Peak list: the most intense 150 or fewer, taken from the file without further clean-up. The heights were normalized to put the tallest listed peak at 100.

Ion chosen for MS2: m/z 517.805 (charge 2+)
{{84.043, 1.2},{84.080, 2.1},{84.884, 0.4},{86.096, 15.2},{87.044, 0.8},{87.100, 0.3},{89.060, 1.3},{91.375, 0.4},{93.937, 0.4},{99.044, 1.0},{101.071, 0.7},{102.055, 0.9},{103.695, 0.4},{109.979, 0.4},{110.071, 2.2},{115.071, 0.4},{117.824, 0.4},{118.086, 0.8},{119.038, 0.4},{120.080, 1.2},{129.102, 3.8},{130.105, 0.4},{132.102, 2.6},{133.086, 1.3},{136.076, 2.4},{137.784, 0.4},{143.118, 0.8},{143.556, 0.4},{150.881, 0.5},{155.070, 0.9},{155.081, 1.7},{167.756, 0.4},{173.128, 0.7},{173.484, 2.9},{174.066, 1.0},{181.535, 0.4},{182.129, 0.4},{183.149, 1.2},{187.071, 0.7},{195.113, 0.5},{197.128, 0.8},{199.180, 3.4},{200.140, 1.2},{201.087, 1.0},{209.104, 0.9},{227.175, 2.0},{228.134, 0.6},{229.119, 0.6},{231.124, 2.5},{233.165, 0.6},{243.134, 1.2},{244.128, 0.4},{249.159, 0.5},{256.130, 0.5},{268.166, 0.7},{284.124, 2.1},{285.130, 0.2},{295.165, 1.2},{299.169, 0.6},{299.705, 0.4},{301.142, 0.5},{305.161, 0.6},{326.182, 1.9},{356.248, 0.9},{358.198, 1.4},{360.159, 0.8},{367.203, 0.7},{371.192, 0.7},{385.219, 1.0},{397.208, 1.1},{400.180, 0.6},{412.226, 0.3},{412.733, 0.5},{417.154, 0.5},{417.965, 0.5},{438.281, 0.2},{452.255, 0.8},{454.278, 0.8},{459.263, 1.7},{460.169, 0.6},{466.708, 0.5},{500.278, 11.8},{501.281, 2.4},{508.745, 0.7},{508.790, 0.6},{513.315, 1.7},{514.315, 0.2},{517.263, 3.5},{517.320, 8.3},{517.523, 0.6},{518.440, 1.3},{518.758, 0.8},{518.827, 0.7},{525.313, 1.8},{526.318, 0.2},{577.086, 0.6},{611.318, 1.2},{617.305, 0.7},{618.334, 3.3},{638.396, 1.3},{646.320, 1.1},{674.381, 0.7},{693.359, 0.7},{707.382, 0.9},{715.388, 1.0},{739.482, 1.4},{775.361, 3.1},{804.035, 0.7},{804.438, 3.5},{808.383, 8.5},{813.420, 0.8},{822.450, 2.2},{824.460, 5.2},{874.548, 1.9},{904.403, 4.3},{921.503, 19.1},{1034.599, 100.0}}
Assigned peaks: [(118.086, "y1"), (326.182, "y3"), (454.278, "y4"), (525.313, "y5"), (638.396, "y6"), (824.460, "y8"), (412.733, "y8^2"), (921.503, "y9"), (268.166, "b3"), (397.208, "b4"), (459.263, "b9^2"), (452.255, "y9-H2O^2"), (183.149, "a2"), (1034.599, "p"), (284.124, "internal-PGE"), (371.192, "internal-GELA"), (84.043, "imm(E-H2O)"), (84.080, "imm(K-NH3)"), (86.096, "imm(L/I)"), (102.055, "imm(E)"), (110.071, "imm(H)"), (87.100, "imm(L/I) M+1"), (285.130, "internal-PGE M+1"), (526.318, "y5 M+1")]
First choice: LPGELAKHAV (prob. 99%)
Elemental formula: C47H79N13O13
Share of listed intensity explained: 56%
Backbone bonds with an ion: 8 of 9
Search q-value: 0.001
Precursor neutral mass: 1033.595 Da
Order not shown by the fragments: H8-A9

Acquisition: The sample was obtained from Homo sapiens. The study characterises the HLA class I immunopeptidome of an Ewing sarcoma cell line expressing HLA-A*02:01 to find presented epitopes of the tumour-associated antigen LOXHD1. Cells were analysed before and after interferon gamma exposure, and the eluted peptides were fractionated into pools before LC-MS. Recorded for this sample: run type: fraction series; strain: SK-N-MC expressing HLA-A*02:01; material: cells; health: Ewing sarcoma; treatment: untreated; extract: HLA class I peptides (bb7.2 immunoprecipitation); fraction: 6. There was no protease digestion in this experiment. Run on Orbitrap Fusion.